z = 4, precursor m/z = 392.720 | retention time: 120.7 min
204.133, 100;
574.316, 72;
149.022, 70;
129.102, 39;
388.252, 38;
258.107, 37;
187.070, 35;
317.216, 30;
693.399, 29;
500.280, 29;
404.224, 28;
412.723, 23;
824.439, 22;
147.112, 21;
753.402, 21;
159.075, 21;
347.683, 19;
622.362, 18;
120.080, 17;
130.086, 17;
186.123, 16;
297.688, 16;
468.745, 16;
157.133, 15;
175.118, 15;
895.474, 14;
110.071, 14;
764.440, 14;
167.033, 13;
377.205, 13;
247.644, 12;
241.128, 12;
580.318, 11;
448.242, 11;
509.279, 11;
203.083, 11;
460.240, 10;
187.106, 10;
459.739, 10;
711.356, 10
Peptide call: KHGSVIMAAVGEAIGK, probability 99%
PTMs: none; Monoisotopic mass: 1566.8552 Da; Matched intensity: 63%; Cleavages seen: 10 of 15; Source protein: Alpha-2 globin (Q19LH2); Protein's organism: Sparus aurata; Observed mass: 1566.851 Da
Ions assigned: {"204.133": "y2", "574.316": "y6", "129.102": "y1-H2O", "388.252": "y4", "258.107": "internal GEA", "187.070": "internal GE", "317.216": "y3", "412.723": "b8^2", "824.439": "b8", "147.112": "y1", "753.402": "b7", "159.075": "internal GE-CO", "622.362": "b6", "130.086": "y1-NH3", "186.123": "y2-H2O", "895.474": "b9", "110.071": "immonium H", "377.205": "b7^2", "448.242": "b9^2", "509.279": "b5", "203.083": "internal MA", "187.106": "y2-NH3"}

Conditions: Organism of origin: Sparus aurata. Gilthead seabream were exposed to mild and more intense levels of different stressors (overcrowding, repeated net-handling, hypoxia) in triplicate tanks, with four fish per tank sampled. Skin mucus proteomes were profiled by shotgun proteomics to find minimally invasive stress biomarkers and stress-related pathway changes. Experimental condition: material: skin mucus; treatment: hypoxia. Peptides were produced with trypsin as the protease. Instrument | Q Exactive.